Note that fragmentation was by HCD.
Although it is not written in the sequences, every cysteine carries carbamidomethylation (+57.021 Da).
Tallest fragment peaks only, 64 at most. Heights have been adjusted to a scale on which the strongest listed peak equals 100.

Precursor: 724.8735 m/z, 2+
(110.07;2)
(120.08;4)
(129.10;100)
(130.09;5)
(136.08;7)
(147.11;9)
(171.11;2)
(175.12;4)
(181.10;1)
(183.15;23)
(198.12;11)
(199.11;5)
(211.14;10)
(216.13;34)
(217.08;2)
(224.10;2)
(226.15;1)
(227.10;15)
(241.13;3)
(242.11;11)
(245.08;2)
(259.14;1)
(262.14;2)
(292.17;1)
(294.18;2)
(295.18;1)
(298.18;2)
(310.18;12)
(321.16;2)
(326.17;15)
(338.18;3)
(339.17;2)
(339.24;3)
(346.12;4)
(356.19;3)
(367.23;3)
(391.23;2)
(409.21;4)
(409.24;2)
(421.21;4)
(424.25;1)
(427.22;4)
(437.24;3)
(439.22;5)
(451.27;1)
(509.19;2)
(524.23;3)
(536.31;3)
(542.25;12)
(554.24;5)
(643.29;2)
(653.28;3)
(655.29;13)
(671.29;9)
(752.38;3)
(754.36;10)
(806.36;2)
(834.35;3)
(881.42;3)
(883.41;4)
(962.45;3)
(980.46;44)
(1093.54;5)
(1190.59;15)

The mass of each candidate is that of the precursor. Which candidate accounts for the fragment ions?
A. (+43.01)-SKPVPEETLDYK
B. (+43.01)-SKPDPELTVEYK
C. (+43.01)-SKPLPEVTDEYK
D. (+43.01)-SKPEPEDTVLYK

C. Matching the b and y ions to the spectrum gives 6 for A, 7 for B, 12 for C and 6 for D.

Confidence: 0.90
Peak labels: 147.11 = y1, 310.18 = y2, 439.22 = y3, 554.24 = y4, 655.29 = y5, 754.36 = y6, 883.41 = y7, 980.46 = y8, 1093.54 = y9, 1190.59 = y10, 259.14 = b2, 356.19 = b3, 129.10 = y1-18, 130.09 = y1-17, 292.17 = y2-18, 421.21 = y3-18, 962.45 = y8-18, 241.13 = b2-18, 242.11 = b2-17, 338.18 = b3-18, 339.17 = b3-17, 451.27 = b4-18, 326.17 = internal PEV, 339.24 = internal KPL, 346.12 = internal TDE, 427.22 = internal PEVT, 437.24 = internal PLPE, 509.19 = internal TDEY, 536.31 = internal PLPEV, 542.25 = internal PEVTD, 671.29 = internal PEVTDE, 136.08 = Imm-Y